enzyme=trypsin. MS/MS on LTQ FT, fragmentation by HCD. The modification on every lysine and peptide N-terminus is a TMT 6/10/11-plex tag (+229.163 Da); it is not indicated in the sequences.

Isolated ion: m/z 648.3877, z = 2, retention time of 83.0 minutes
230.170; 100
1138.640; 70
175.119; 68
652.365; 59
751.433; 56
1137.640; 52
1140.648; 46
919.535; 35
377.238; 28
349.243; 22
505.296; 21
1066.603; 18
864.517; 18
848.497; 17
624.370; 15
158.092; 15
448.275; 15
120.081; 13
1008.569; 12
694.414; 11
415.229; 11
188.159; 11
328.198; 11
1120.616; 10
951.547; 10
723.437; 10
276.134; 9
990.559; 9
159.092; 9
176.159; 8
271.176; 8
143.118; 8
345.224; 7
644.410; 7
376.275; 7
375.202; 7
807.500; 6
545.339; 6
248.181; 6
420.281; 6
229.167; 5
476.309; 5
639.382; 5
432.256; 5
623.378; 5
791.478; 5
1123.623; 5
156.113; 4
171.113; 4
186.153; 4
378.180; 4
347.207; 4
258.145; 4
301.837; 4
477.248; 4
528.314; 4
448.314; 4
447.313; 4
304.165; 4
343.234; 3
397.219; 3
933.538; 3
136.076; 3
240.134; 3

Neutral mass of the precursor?
1294.761 Da, found by subtracting 1.00728 from the m/z and multiplying the difference by 2.

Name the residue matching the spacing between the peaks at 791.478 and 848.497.
Measured gap 57.019 versus residue mass 57.021: a match to glycine (G).

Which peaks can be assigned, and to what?
y1 = 175.119 | y3 = 345.224 | y4 = 432.256 | y5 = 545.339 | y6 = 644.410 | y7 = 791.478 | y8 = 848.497 | y9 = 919.535 | b1 = 377.238 | b2 = 448.275 | b3 = 505.296 | b4 = 652.365 | b5 = 751.433 | b6 = 864.517 | b7 = 951.547 | b8 = 1008.569 | y1-NH3 = 158.092 | y2-NH3 = 271.176 | y3-NH3 = 328.198 | y4-NH3 = 415.229 | y5-NH3 = 528.314 | b7-H2O = 933.538 | b8-H2O = 990.559 | a1 = 349.243 | a2 = 420.281 | a4 = 624.370 | a5 = 723.437 | parent-H2O 2+ = 639.382 | int. GI-CO = 143.118 | int. GI = 171.113 | int. LSG-H2O = 240.134 | int. LSG = 258.145 | int. AGF = 276.134 | int. GFV = 304.165 | int. AGFV = 375.202 | Imm-F = 120.081 | cleaved tag = 230.170

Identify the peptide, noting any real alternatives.
FAGFVLSGIR
Probability correct: 99%
Other possibilities: none found

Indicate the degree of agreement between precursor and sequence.
The computed m/z is 648.3873; the error is therefore +0.6 ppm.

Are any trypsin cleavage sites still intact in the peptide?
Count: 0.

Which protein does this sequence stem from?
Hemocyanin type 1 (A0A7R6RYX0), residues 3224 to 3233.

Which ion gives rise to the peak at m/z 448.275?
m/z 448.275 is labelled b2, which refers to the first 2 residues (FA), charge 1+.